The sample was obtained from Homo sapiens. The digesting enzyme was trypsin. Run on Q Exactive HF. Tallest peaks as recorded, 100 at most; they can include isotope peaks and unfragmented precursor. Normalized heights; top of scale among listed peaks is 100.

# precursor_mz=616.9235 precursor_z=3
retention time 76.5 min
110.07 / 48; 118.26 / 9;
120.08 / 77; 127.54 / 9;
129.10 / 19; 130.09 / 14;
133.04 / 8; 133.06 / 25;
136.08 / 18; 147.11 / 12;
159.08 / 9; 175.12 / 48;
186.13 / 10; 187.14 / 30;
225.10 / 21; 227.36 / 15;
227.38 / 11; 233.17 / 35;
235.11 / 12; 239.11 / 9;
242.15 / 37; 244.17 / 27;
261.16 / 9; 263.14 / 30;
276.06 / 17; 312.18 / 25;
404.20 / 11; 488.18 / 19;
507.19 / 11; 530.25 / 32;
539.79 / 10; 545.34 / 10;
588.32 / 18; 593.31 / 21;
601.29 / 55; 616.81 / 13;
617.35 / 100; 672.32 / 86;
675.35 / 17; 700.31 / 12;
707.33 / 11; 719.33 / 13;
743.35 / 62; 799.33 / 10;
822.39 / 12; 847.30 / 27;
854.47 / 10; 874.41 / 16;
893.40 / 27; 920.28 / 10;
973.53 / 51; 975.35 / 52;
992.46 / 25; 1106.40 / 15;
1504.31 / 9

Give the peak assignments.
m/z 175.12: y_1 +R
m/z 312.18: y_2 +H
m/z 530.25: y_4 +SM
m/z 601.29: y_5 +A
m/z 672.32: y_6 +A
m/z 743.35: y_7 +A
m/z 874.41: y_8 +M
m/z 276.06: b_2 +DC[Carbamidomethyl]
m/z 847.30: b_7
m/z 975.35: b_8 +Q
m/z 488.18: b_8++
m/z 1106.40: b_9 +M
m/z 159.08: int. AS
m/z 225.10: int. SH
m/z 110.07: H immonium
m/z 120.08: F immonium
m/z 133.04: C(cam) immonium

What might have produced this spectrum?
DC[Carbamidomethyl]ASHFEQMAAASMHR - confident, 99%

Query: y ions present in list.
y1, y2, y4, y5, y6, y7 and y8.

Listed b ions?
b2, b7, b8 and b9.

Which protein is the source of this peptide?
Sulfhydryl oxidase 1 (QSOX1, O00391), residues 451 to 466.